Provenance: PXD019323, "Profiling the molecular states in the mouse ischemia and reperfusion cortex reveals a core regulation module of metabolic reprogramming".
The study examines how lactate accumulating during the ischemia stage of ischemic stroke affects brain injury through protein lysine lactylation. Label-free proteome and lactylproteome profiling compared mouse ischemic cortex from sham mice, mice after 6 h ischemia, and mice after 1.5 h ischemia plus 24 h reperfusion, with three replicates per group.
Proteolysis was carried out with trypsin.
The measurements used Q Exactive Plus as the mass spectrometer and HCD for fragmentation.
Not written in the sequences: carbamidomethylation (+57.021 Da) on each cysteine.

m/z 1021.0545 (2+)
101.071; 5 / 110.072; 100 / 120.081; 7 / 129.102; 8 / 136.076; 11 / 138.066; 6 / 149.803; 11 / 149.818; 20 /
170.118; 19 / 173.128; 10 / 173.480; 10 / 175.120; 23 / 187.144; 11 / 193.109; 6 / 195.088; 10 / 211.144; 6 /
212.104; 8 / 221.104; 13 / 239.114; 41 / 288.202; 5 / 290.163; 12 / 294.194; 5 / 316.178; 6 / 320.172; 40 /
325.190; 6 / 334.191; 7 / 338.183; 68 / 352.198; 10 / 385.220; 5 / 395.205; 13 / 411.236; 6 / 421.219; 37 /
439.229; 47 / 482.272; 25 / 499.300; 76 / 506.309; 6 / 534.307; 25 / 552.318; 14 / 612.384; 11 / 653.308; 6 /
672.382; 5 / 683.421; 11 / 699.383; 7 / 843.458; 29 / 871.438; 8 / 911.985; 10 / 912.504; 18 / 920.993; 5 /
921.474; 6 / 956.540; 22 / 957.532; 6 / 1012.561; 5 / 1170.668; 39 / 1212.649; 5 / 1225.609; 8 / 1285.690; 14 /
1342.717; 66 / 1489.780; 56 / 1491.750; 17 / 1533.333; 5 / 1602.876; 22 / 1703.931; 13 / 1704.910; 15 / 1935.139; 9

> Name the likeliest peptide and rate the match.
SLHTLFGDK[hydroxyisobutyryl]LCAIPNLR
Confidence in the match: high, 90%

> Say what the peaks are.
110.072,imm H
499.300,y4
338.183,b3
1342.717,y11
1489.780,y12
439.229,b4
239.114,HT internal
320.172,b3-H2O
1170.668,y9
421.219,b4-H2O
843.458,y7
482.272,y4-NH3
534.307,b5-H2O
175.120,y1
1602.876,y13
956.540,y8
552.318,b5
1285.690,y10
221.104,HT-H2O internal
1703.931,y14
683.421,y6
612.384,y5
911.985,y15-H2O 2+
352.198,LHT internal
173.128,a2
212.104,PN internal
871.438,b8
120.081,imm F
334.191,LHT-H2O internal
699.383,b6
325.190,IPN internal
411.236,a4
211.144,IP internal
920.993,y15 2+
385.220,y3-NH3
288.202,y2